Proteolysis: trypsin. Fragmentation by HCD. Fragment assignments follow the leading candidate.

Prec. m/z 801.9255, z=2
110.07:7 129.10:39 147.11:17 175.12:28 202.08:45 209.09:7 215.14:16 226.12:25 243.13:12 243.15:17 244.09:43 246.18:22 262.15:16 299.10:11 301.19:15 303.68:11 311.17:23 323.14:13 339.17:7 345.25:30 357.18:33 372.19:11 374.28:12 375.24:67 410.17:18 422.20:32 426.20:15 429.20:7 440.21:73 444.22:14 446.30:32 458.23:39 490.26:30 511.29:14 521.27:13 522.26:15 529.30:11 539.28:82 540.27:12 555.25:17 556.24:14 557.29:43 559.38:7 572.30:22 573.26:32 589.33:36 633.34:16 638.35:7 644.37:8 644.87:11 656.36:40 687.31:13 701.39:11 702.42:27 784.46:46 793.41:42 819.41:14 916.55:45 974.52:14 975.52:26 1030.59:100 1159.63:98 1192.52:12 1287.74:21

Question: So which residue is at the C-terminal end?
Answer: R, that is, arginine.

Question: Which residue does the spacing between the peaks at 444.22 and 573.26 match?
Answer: Observed difference: 129.04. Matching residue: glutamate (E). Residue mass: 129.04.

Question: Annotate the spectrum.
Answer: 175.12 (y1), 202.08 (b2), 215.14 (internal-IT), 243.15 (internal-NK), 244.09 (internal-EN), 262.15 (y2), 299.10 (b3-NH3), 339.17 (internal-ENI-H2O), 357.18 (internal-ENI), 372.19 (internal-NKE), 375.24 (y3), 444.22 (b4), 458.23 (internal-ENIT), 490.26 (y4), 555.25 (b5-H2O), 556.24 (b5-NH3), 557.29 (b10++), 572.30 (y5-NH3), 573.26 (b5), 589.33 (y5), 644.37 (y11++), 644.87 (y11++ isotope), 687.31 (b6), 701.39 (y12++), 702.42 (y6), 793.41 (prec-NH3++), 916.55 (y8), 1030.59 (y9), 1159.63 (y10), 1287.74 (y11)

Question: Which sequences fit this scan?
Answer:
1. SNNKENITIVDISR: 99%

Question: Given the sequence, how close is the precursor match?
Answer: Using the theoretical m/z of 801.9259, one obtains an error of -0.5 ppm.

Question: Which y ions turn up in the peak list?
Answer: y1, y2, y3, y4, y5, y6, y8, y9, y10, y11 and y12.

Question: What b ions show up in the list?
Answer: b2, b4, b5, b6 and b10.